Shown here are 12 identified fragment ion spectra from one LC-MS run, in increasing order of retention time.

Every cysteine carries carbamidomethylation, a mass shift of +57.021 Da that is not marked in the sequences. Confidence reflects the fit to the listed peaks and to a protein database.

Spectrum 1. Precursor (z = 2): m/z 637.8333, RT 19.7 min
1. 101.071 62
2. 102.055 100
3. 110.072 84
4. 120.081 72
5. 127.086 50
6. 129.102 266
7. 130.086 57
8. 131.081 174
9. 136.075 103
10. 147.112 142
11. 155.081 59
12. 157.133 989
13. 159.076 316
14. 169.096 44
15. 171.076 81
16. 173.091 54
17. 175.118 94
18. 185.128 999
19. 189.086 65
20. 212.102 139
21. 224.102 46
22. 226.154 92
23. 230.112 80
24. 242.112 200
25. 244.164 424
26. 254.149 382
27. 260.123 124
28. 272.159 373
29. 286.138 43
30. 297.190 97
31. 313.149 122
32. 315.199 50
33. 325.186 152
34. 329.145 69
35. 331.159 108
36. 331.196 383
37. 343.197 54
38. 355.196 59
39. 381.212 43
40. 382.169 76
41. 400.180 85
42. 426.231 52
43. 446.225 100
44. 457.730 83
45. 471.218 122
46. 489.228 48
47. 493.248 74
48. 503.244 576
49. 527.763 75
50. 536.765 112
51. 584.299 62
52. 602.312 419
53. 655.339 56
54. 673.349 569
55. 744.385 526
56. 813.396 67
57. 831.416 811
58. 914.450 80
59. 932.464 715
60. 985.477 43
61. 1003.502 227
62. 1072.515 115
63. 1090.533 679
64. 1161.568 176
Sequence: LASATSAAVGDSPK
Confidence: 99%
Alternatives: none in contention
Modified residues: none | Calculated mass: 1273.6514 Da | Explained intensity: 87% | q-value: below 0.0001 | Source protein: J domain-containing protein (PHATRDRAFT_15138, B7G7Z2)
Identified fragments: 129.102 = y1-H2O | 130.086 = y1-NH3 | 131.081 = internal AS-CO | 147.112 = y1 | 155.081 = internal AT-H2O | 157.133 = a2 | 159.076 = internal AS | 171.076 = internal TS-H2O | 173.091 = internal AT | 185.128 = b2 | 189.086 = internal TS | 212.102 = internal ASA-H2O | 226.154 = y2-H2O | 230.112 = internal ASA | 242.112 = internal SAT-H2O | 244.164 = y2 | 254.149 = b3-H2O | 260.123 = internal SAT | 272.159 = b3 | 315.199 = a4 | 325.186 = b4-H2O | 331.159 = internal ASAT | 331.196 = y3 | 343.197 = b4 | 426.231 = b5-H2O | 446.225 = y4 | 457.730 = y10-H2O 2+ | 493.248 = y11-H2O 2+ | 503.244 = y5 | 536.765 = y12-H2O 2+ | 584.299 = b7-H2O | 602.312 = b7 | 655.339 = b8-H2O | 673.349 = b8 | 744.385 = y8 | 831.416 = y9 | 914.450 = y10-H2O | 932.464 = y10 | 1003.502 = y11 | 1072.515 = y12-H2O | 1090.533 = y12 | 1161.568 = y13

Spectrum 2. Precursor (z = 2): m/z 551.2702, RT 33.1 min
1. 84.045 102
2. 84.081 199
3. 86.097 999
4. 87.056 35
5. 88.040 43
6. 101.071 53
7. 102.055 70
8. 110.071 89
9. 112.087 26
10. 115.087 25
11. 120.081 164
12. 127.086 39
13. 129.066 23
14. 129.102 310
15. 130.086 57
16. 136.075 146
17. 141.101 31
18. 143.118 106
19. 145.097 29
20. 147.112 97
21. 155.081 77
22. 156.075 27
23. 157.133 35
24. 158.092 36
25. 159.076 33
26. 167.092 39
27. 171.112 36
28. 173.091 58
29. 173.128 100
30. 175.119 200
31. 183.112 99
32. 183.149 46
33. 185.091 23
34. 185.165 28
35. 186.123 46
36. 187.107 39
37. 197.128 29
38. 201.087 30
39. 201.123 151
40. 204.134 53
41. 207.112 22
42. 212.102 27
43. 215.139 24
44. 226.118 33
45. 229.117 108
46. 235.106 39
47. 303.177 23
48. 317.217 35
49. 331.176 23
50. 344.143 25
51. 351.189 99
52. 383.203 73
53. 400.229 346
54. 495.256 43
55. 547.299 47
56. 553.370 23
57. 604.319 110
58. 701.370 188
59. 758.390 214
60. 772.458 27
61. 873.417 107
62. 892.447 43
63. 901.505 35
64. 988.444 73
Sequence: LDDGPGFPGAR
Confidence: 99%
Alternatives: none in contention
Modified residues: none | Calculated mass: 1100.5251 Da | Explained intensity: 59% | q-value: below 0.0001 | Source protein: pyruvate carboxylase (PYC1, B7GBG1)
Identified fragments: 86.097 = Imm-L/I | 88.040 = Imm-D | 101.071 = internal GA-CO | 112.087 = Imm-R-NH3 | 120.081 = Imm-F | 127.086 = internal GP-CO | 129.066 = internal GA | 155.081 = internal GP | 158.092 = y1-NH3 | 175.119 = y1 | 201.123 = a2 | 212.102 = internal GPG | 226.118 = internal PGA | 229.117 = b2 | 303.177 = y3 | 344.143 = b3 | 351.189 = y7 2+ | 383.203 = y4-NH3 | 400.229 = y4 | 547.299 = y5 | 604.319 = y6 | 701.370 = y7 | 758.390 = y8 | 873.417 = y9 | 988.444 = y10

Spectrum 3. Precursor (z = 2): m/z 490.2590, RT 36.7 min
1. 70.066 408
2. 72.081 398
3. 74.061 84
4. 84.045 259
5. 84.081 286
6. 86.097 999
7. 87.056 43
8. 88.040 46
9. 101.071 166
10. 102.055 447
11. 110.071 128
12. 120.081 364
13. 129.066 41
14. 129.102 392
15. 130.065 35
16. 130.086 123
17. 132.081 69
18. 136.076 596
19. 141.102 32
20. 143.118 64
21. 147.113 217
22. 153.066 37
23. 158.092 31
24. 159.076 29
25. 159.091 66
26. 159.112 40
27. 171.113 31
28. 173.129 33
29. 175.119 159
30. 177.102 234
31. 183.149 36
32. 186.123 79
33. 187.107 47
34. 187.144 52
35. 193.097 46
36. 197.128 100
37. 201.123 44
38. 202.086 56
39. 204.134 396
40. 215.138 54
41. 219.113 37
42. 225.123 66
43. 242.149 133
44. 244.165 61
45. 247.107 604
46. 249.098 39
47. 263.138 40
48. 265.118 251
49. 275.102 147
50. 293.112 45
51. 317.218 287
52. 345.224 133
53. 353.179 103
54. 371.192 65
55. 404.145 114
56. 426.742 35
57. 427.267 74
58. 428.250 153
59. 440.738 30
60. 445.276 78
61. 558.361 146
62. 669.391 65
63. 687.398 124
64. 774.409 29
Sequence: EYELQLGK
Confidence: 99%
Alternatives: none in contention
Modified residues: none | Calculated mass: 978.5022 Da | Explained intensity: 61% | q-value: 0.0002 | Source protein: TNase-like domain-containing protein (PHATRDRAFT_50440, B7GE46)
Identified fragments: 84.045 = Imm-E-H2O | 84.081 = Imm-K-NH3 | 86.097 = Imm-L/I | 101.071 = Imm-Q | 102.055 = a1 | 129.102 = y1-H2O | 130.086 = y1-NH3 | 136.076 = Imm-Y | 143.118 = internal LG-CO | 147.113 = y1 | 171.113 = internal LG | 186.123 = y2-H2O | 187.107 = y2-NH3 | 204.134 = y2 | 242.149 = internal LQ | 265.118 = a2 | 275.102 = b2-H2O | 293.112 = b2 | 317.218 = y3 | 353.179 = internal ELQ-H2O | 371.192 = internal ELQ | 404.145 = b3-H2O | 427.267 = y4-H2O | 428.250 = y4-NH3 | 445.276 = y4 | 558.361 = y5 | 669.391 = y6-H2O | 687.398 = y6

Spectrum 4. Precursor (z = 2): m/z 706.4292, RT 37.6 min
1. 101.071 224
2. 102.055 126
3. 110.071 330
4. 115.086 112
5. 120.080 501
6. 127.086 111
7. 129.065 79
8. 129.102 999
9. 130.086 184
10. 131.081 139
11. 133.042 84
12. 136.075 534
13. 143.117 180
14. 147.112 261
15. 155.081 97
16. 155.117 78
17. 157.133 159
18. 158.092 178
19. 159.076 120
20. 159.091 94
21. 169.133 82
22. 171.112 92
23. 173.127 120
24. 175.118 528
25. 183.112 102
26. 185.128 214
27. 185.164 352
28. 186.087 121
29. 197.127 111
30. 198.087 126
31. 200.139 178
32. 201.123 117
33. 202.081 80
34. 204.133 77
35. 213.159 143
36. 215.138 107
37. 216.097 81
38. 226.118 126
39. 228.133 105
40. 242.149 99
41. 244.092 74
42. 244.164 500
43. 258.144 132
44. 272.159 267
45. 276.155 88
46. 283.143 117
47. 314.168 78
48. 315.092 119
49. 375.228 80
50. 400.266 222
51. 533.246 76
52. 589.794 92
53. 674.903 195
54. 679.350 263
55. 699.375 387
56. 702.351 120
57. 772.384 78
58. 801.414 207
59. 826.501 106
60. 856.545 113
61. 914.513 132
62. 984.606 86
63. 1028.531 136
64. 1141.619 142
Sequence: KALSVSPQILVEK
Confidence: 90%
Alternatives: none in contention
Modified residues: none | Calculated mass: 1410.8446 Da | Explained intensity: 22% | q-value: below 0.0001 | Source protein: Carbamoyl phosphate synthase arginine-specific large chain (PHATRDRAFT_24195, B7GEG8)
Identified fragments: 101.071 = Imm-Q | 102.055 = Imm-E | 129.102 = y1-H2O | 130.086 = y1-NH3 | 147.112 = y1 | 183.112 = b2-NH3 | 200.139 = b2 | 258.144 = y2-H2O | 276.155 = y2 | 375.228 = y3 | 826.501 = y7

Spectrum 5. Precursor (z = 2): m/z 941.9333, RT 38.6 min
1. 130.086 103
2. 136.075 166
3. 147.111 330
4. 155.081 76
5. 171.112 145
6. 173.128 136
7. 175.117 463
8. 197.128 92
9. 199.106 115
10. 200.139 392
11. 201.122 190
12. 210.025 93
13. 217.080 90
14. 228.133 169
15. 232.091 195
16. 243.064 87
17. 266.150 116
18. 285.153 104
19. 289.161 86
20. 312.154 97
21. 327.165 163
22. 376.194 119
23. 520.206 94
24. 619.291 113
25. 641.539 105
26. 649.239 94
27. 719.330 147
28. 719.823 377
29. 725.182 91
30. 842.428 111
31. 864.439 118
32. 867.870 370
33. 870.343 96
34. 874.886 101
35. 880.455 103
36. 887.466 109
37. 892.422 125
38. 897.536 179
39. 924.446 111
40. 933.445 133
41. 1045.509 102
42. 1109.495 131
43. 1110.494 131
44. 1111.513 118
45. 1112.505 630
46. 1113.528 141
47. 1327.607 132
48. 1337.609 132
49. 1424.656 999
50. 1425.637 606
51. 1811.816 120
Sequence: SGSLNPSQGYTTAGWSNR
Confidence: 90%
Alternatives: none in contention
Modified residues: none | Calculated mass: 1881.8606 Da | Explained intensity: 34% | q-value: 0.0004 | Source protein: Metallo-beta-lactamase domain-containing protein (PHATRDRAFT_44673, B7FUW1)
Identified fragments: 136.075 = Imm-Y | 175.117 = y1 | 232.091 = b3 | 289.161 = y2 | 327.165 = b4-H2O | 376.194 = y3 | 619.291 = y5 | 892.422 = y8 | 1112.505 = y10 | 1327.607 = y12 | 1424.656 = y13

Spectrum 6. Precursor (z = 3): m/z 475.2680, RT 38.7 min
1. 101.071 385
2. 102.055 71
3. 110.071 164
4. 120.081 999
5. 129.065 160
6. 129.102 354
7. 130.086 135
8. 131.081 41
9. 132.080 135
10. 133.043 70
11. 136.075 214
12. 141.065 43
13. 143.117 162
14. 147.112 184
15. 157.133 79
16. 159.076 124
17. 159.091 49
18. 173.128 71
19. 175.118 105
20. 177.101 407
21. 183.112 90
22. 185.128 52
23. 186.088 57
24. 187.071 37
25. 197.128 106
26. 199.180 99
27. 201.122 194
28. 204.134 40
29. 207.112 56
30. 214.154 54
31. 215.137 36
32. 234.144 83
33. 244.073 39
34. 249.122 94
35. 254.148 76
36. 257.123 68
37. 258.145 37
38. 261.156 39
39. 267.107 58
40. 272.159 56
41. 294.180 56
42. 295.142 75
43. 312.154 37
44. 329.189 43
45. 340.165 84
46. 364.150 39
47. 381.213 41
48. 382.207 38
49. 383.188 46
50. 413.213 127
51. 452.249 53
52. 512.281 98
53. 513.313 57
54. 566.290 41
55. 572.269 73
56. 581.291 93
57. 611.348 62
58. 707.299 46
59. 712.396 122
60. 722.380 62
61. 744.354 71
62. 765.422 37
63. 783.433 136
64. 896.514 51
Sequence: GAQLSALATVVHEK
Confidence: 99%
Alternatives: none in contention
Modified residues: none | Calculated mass: 1422.7831 Da | Explained intensity: 34% | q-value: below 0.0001 | Source protein: Carboxypeptidase (PTTT1_LOCUS55578, A0A8J9X971)
Identified fragments: 101.071 = a2 | 102.055 = Imm-E | 110.071 = Imm-H | 129.065 = b2 | 129.102 = y1-H2O | 130.086 = y1-NH3 | 147.112 = y1 | 207.112 = y3 2+ | 254.148 = internal LSA-H2O | 257.123 = b3 | 258.145 = y2-H2O | 272.159 = internal LSA | 413.213 = y3 | 512.281 = y4 | 611.348 = y5 | 712.396 = b8 | 765.422 = y7-H2O | 783.433 = y7 | 896.514 = y8

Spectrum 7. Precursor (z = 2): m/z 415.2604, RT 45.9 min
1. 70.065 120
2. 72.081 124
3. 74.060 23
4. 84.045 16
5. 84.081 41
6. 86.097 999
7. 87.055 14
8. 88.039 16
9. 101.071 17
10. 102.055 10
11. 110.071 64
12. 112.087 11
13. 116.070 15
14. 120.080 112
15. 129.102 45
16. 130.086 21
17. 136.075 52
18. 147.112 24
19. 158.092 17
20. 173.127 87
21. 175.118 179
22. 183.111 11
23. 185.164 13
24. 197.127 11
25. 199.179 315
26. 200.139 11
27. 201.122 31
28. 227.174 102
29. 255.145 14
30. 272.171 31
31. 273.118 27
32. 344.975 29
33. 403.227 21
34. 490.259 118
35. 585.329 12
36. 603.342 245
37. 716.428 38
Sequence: LLLSLDR
Confidence: 98%
Alternatives: none in contention
Modified residues: none | Calculated mass: 828.5069 Da | Explained intensity: 73% | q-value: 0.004 | Source protein: Ankyrin repeat protein (PTTT1_LOCUS37339, A0A8J9TI03)
Identified fragments: 86.097 = Imm-L/I | 88.039 = Imm-D | 112.087 = Imm-R-NH3 | 158.092 = y1-NH3 | 173.127 = internal LS-CO | 175.118 = y1 | 183.111 = internal LS-H2O | 199.179 = a2 | 201.122 = internal LS | 227.174 = b2 | 273.118 = y2-NH3 | 403.227 = y3 | 490.259 = y4 | 585.329 = y5-H2O | 603.342 = y5 | 716.428 = y6

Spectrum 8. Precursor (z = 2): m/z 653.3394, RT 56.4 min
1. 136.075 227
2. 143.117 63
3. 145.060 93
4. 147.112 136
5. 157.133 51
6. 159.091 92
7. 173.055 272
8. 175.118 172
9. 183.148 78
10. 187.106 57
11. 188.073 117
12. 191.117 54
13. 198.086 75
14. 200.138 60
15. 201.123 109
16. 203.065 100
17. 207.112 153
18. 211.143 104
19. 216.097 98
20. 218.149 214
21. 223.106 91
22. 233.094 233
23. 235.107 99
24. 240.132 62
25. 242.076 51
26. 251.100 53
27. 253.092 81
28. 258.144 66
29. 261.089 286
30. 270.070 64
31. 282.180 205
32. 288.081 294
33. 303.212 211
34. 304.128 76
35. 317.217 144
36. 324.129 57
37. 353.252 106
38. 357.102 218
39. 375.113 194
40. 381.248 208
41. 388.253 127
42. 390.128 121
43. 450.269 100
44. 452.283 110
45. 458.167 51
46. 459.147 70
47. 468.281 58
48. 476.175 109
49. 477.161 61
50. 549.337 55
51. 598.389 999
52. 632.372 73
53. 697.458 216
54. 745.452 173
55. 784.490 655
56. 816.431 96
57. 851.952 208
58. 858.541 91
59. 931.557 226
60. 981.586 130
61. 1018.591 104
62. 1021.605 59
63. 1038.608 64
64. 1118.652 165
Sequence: DGDSFSVPLAVAK
Confidence: 99%
Alternatives: none in contention
Modified residues: none | Calculated mass: 1304.6612 Da | Explained intensity: 57% | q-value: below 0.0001 | Source protein: SKP1 component POZ domain-containing protein (PTTT1_LOCUS903, A0A8J9S197)
Identified fragments: 145.060 = a2 | 147.112 = y1 | 173.055 = b2 | 183.148 = internal PL-CO | 187.106 = internal SV | 200.138 = y2-H2O | 201.123 = y2-NH3 | 203.065 = internal DS | 207.112 = internal SF-CO | 211.143 = internal PL | 218.149 = y2 | 235.107 = internal SF | 270.070 = b3-H2O | 282.180 = internal PLA | 288.081 = b3 | 317.217 = y3 | 357.102 = b4-H2O | 375.113 = b4 | 381.248 = internal VPLA | 388.253 = y4 | 452.283 = internal PLAVA | 598.389 = y6 | 697.458 = y7 | 784.490 = y8 | 931.557 = y9 | 1018.591 = y10

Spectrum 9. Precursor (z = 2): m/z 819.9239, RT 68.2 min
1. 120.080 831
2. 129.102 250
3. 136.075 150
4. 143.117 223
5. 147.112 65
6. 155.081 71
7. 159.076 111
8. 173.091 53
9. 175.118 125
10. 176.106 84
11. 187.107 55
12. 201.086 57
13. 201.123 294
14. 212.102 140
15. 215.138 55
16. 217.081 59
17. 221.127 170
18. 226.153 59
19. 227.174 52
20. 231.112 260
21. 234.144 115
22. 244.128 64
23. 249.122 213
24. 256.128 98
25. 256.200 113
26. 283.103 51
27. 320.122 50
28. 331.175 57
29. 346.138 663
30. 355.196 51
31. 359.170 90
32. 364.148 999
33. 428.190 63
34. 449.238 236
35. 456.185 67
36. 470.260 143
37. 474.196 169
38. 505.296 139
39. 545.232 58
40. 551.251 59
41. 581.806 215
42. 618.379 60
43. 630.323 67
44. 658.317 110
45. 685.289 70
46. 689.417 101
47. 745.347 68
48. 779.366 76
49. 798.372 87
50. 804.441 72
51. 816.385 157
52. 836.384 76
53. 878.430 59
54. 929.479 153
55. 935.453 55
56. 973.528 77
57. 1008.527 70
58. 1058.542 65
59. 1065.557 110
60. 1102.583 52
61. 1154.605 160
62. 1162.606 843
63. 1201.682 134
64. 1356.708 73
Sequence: FTDIPGGFDALSAISK
Confidence: 99%
Alternatives: none in contention
Modified residues: none | Calculated mass: 1637.8301 Da | Explained intensity: 64% | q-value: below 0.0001 | Source protein: Uncharacterized protein (PTTT1_LOCUS15334, A0A8J9T9Z0)
Identified fragments: 120.080 = Imm-F | 129.102 = y1-H2O | 147.112 = y1 | 155.081 = internal PG | 159.076 = internal SA | 201.123 = internal LS | 212.102 = internal PGG | 217.081 = internal TD | 221.127 = a2 | 231.112 = b2-H2O | 234.144 = y2 | 249.122 = b2 | 320.122 = internal GFD | 346.138 = b3-H2O | 359.170 = internal PGGF | 364.148 = b3 | 474.196 = internal PGGFD | 505.296 = y5 | 545.232 = internal PGGFDA | 581.806 = y12 2+ | 618.379 = y6 | 689.417 = y7 | 804.441 = y8 | 1008.527 = y10 | 1065.557 = y11 | 1162.606 = y12

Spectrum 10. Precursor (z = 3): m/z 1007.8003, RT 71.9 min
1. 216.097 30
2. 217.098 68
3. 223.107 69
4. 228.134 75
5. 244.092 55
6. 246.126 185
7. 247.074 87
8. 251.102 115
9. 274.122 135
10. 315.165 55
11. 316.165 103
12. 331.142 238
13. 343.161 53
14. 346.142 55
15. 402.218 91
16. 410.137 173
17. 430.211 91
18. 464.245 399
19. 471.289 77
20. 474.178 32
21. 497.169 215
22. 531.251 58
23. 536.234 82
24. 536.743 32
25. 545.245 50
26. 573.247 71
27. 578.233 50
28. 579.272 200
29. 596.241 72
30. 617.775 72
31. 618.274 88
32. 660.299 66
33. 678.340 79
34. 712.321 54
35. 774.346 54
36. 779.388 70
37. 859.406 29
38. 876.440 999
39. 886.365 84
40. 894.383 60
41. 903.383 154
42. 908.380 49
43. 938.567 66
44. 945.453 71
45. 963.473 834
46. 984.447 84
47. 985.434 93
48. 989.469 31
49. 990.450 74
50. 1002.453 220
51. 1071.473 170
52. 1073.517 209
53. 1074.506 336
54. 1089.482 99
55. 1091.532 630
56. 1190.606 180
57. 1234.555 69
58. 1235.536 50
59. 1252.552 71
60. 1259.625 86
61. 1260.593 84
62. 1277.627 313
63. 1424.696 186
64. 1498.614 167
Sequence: CLGVTENEVSYMDVFSVQSPTVDSTTR
Confidence: 99%
Alternatives: none in contention
Modified residues: only the fixed ones | Calculated mass: 3020.3743 Da | Explained intensity: 85% | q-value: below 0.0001 | Source protein: Iron starvation induced protein (ISIP1, B7GA90)
Identified fragments: 216.097 = internal QS | 223.107 = internal SY-CO | 228.134 = internal VQ | 244.092 = internal EN | 246.126 = a2 | 247.074 = internal MD | 251.102 = internal SY | 274.122 = b2 | 315.165 = internal SVQ | 331.142 = b3 | 343.161 = internal NEV | 346.142 = internal MDV | 402.218 = a4 | 410.137 = internal YMD | 430.211 = b4 | 464.245 = y4 | 497.169 = internal SYMD | 579.272 = y5 | 660.299 = b6 | 678.340 = y6 | 774.346 = b7 | 779.388 = y7 | 859.406 = y8-NH3 | 876.440 = y8 | 886.365 = b8-NH3 | 903.383 = b8 | 945.453 = y9-H2O | 963.473 = y9 | 984.447 = b9-H2O | 985.434 = b9-NH3 | 1002.453 = b9 | 1071.473 = b10-H2O | 1073.517 = y10-H2O | 1074.506 = y10-NH3 | 1089.482 = b10 | 1091.532 = y10 | 1190.606 = y11 | 1252.552 = b11 | 1259.625 = y12-H2O | 1260.593 = y12-NH3 | 1277.627 = y12 | 1424.696 = y13 | 1498.614 = b13

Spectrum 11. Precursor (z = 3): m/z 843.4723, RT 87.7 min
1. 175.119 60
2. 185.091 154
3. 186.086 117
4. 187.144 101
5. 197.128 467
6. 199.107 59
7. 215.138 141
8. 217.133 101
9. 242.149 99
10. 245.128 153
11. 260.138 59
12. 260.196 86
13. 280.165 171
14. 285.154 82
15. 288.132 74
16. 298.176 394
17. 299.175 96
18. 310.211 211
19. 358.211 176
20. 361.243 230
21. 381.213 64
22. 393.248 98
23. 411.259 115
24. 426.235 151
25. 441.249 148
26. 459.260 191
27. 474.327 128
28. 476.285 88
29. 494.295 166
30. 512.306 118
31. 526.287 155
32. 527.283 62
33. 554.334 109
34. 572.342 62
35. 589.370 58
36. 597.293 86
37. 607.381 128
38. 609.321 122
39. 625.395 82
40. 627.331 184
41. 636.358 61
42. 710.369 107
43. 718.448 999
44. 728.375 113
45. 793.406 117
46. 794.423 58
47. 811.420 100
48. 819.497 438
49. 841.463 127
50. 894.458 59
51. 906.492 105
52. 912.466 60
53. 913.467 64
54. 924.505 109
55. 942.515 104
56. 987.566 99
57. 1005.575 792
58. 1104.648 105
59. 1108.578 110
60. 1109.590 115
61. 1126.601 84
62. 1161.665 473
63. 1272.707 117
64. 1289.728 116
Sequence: ITTPVLTDTPSIQGVWTPFLTLK
Confidence: 99%
Alternatives: none in contention
Modified residues: none | Calculated mass: 2527.3938 Da | Explained intensity: 80% | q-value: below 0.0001 | Source protein: Large ribosomal subunit protein mL43 (PTTT1_LOCUS11191, A0A8J9T196)
Identified fragments: 185.091 = internal PS | 186.086 = internal QG | 187.144 = a2 | 197.128 = b2-H2O | 199.107 = internal TP | 215.138 = b2 | 217.133 = internal PF-CO | 242.149 = internal IQ | 245.128 = internal PF | 260.138 = internal WT-CO | 260.196 = y2 | 285.154 = internal QGV | 288.132 = internal WT | 298.176 = b3-H2O | 310.211 = internal PVL | 358.211 = internal PFL | 361.243 = y3 | 411.259 = internal TPVL | 426.235 = internal PSIQ | 459.260 = internal TPFL | 474.327 = y4 | 494.295 = b5-H2O | 512.306 = b5 | 526.287 = internal PVLTD | 572.342 = internal PFLTL | 607.381 = b6-H2O | 625.395 = b6 | 627.331 = internal PVLTDT | 636.358 = y11-H2O 2+ | 718.448 = y6 | 819.497 = y7 | 841.463 = b8 | 924.505 = b9-H2O | 942.515 = b9 | 987.566 = y8-H2O | 1005.575 = y8 | 1104.648 = y9 | 1108.578 = b11-H2O | 1109.590 = b11-H2O M+1 | 1126.601 = b11 | 1161.665 = y10 | 1272.707 = y11-NH3 | 1289.728 = y11

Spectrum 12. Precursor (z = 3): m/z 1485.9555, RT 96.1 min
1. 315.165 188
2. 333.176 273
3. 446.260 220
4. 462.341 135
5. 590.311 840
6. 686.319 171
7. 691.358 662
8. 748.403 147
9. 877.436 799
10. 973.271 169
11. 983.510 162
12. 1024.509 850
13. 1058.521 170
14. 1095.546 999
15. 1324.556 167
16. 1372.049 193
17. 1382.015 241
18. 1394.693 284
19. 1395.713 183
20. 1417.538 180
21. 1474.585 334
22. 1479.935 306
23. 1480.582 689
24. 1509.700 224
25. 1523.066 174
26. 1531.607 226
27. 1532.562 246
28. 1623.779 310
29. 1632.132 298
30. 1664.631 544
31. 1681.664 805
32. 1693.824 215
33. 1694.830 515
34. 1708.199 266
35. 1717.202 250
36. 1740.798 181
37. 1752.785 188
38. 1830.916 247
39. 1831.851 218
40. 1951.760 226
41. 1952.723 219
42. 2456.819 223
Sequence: ELEDALDDCDRGCDTADCNDDAVHALDEAVAFWTGSLEGK
Confidence: 90%
Alternatives: none in contention
Modified residues: only the fixed ones | Calculated mass: 4454.8486 Da | Explained intensity: 60% | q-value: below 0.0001 | Source protein: Iron starvation induced protein (ISIP2A, B7FYL2)
Identified fragments: 315.165 = y3-H2O | 333.176 = y3 | 446.260 = y4 | 590.311 = y6 | 691.358 = y7 | 877.436 = y8 | 1024.509 = y9 | 1058.521 = y20 2+ | 1095.546 = y10 | 1382.015 = b24 2+ | 1394.693 = y13 | 1417.538 = b25 2+ | 1479.935 = p-H2O 3+ | 1509.700 = y14 | 1523.066 = b27-NH3 2+ | 1531.607 = b27 2+ | 1532.562 = b13-NH3 | 1664.631 = b14 | 1693.824 = y16 | 1708.199 = b31-NH3 2+ | 1830.916 = y17 | 1951.760 = b17

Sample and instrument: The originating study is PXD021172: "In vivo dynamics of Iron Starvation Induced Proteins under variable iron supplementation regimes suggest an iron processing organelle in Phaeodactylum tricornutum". The material is from Phaeodactylum tricornutum. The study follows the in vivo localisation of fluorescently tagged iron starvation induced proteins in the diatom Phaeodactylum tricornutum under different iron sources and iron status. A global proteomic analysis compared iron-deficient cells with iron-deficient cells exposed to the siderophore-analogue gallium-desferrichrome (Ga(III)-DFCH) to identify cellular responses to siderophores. The sample: material: cells. Digestion protease: trypsin. Data acquired on Q Exactive Plus.